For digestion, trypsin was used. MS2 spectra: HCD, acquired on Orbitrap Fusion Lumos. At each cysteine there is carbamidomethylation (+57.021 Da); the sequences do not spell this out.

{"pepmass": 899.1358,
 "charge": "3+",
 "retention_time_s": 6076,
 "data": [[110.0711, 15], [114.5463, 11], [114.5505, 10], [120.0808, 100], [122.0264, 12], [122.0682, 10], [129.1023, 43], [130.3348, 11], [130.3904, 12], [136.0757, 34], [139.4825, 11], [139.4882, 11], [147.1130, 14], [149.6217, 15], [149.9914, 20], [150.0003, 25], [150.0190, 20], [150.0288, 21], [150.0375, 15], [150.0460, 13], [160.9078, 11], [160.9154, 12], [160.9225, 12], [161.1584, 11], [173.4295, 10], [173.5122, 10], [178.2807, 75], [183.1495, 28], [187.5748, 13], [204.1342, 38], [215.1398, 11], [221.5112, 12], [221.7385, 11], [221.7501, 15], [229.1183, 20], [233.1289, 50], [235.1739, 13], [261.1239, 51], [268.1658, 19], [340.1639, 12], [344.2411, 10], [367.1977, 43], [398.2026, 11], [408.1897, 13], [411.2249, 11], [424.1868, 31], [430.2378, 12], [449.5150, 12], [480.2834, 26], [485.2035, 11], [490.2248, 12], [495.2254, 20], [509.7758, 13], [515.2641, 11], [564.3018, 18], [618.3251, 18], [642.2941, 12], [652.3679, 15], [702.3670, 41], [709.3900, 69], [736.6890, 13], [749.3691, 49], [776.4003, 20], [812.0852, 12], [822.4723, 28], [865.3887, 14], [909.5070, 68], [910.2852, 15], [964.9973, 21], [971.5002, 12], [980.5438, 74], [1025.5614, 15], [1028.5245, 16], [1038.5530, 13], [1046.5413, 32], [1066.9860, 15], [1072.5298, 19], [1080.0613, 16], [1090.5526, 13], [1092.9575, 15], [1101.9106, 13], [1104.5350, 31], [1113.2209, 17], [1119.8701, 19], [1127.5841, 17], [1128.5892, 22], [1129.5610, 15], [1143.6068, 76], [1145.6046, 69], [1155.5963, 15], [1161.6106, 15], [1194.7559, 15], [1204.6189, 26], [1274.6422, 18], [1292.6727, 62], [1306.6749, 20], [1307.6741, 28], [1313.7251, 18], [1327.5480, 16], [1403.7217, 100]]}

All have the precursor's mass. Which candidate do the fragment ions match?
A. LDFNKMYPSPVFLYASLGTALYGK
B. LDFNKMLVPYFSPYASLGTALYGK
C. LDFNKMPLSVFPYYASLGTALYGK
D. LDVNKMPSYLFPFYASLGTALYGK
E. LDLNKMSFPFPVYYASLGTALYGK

Answer: C

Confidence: secure
Ion assignments: Imm-F (120.0808); y1-H2O (129.1023); Imm-Y (136.0757); y1 (147.1130); y2 (204.1342); b2 (229.1183); PY-CO internal (233.1289); PY internal (261.1239); y3 (367.1977); FPY internal (408.1897); PYY internal (424.1868); y4 (480.2834); YYAS internal (485.2035); PYYA internal (495.2254); b9-NH3++ (515.2641); b10-H2O++ (564.3018); b5 (618.3251); y6 (652.3679); y13++ (702.3670); y7 (709.3900); b6 (749.3691); y8 (822.4723); y9 (909.5070); y10 (980.5438); b9-H2O (1028.5245); b9 (1046.5413); b10-H2O (1127.5841); b10-NH3 (1128.5892); y11 (1143.6068); b10 (1145.6046); b11 (1292.6727); y12 (1306.6749); y12 M+1 (1307.6741); y13 (1403.7217)